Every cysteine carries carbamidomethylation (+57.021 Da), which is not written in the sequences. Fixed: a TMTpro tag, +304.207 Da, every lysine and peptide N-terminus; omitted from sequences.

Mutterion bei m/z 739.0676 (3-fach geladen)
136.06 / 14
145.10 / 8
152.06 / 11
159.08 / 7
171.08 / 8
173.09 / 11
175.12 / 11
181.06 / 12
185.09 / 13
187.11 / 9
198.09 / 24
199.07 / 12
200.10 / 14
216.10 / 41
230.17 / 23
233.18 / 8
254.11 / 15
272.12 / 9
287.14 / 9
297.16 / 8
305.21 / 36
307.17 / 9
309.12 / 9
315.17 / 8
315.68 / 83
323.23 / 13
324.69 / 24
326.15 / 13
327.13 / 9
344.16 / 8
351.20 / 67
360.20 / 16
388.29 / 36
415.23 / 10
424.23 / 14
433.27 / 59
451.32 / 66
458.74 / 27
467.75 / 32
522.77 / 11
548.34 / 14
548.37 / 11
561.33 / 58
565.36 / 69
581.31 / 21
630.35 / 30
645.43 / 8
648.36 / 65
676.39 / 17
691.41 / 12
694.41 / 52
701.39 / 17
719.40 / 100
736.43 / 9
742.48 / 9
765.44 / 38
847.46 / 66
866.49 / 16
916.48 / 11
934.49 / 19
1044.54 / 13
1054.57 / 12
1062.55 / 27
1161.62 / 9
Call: QQSAQSQVSTTAENK, probability 99%
Mass error: +3.3 ppm; Bonds covered: 13 of 14; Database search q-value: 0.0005; Precursor neutral mass: 2214.181 Da
Assigned peaks:
145.10 → internal-TA-CO
159.08 → internal-SA
173.09 → internal-TA
187.11 → internal-VS
198.09 → internal-QS-H2O
200.10 → internal-AQ
216.10 → internal-QS
287.14 → internal-QSA
297.16 → internal-SQV-H2O
305.21 → cleaved tag
315.17 → internal-SQV
326.15 → internal-QSQ-H2O
344.16 → internal-QSQ
433.27 → b1+
451.32 → y1+
548.34 → y2-NH3+
561.33 → b2+
565.36 → y2+
630.35 → b3-H2O+
648.36 → b3+
676.39 → y3-H2O+
691.41 → a4+
694.41 → y3+
701.39 → b4-H2O+
719.40 → b4+
765.44 → y4+
847.46 → b5+
866.49 → y5+
916.48 → b6-H2O+
934.49 → b6+
1044.54 → b7-H2O+
1054.57 → y7+
1062.55 → b7+
1161.62 → b8+

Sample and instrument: The biological source of the sample is Mus musculus. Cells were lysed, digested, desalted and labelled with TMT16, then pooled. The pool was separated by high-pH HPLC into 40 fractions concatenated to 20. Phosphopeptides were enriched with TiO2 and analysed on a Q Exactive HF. Proteins were subjected to digestion with trypsin. The instrument was Q Exactive HF, and the fragmentation method was HCD.